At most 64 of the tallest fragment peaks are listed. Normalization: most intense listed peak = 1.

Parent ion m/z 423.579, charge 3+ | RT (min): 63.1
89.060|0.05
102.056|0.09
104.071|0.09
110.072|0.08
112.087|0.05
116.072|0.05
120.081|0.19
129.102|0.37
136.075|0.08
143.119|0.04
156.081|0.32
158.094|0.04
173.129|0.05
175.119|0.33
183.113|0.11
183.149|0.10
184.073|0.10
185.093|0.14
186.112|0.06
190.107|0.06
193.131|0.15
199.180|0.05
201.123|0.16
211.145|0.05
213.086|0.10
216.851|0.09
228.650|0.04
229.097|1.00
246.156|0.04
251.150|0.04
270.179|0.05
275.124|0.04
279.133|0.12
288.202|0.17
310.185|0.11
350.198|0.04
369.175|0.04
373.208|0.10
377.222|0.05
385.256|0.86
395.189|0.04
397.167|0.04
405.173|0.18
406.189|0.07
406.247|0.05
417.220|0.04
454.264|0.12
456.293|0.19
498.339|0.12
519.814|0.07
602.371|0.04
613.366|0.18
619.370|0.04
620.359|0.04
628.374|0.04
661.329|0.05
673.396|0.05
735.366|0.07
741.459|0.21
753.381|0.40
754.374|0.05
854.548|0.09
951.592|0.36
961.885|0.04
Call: ETSPLKDLPLR, probability 99%
Modifications: none
Theoretical neutral mass: 1267.7136 Da
Cleavages seen: 9 of 10
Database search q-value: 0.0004
Identified fragments:
a1: 102.056
imm. R-NH3: 112.087
y1-NH3: 158.094
y1: 175.119
y3 2+: 193.131
b2-H2O: 213.086
y2: 288.202
y3: 385.256
b4-H2O: 397.167
int(PLKD): 454.264
y4: 498.339
y9 2+: 519.814
y5: 613.366
y6: 741.459
b7-H2O: 753.381
y7: 854.548
y8: 951.592

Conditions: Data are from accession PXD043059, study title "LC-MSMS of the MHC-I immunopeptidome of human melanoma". The biological source of the sample is Homo sapiens. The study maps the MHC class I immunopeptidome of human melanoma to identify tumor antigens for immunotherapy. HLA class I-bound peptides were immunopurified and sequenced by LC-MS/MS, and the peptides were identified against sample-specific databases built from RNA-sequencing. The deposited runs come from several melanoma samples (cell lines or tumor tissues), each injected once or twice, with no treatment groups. Experimental condition: extract: MHC class I immunoprecipitated peptides. Proteolytic digestion was not part of the sample preparation. The mass spectrometer used for acquisition was orbitrap.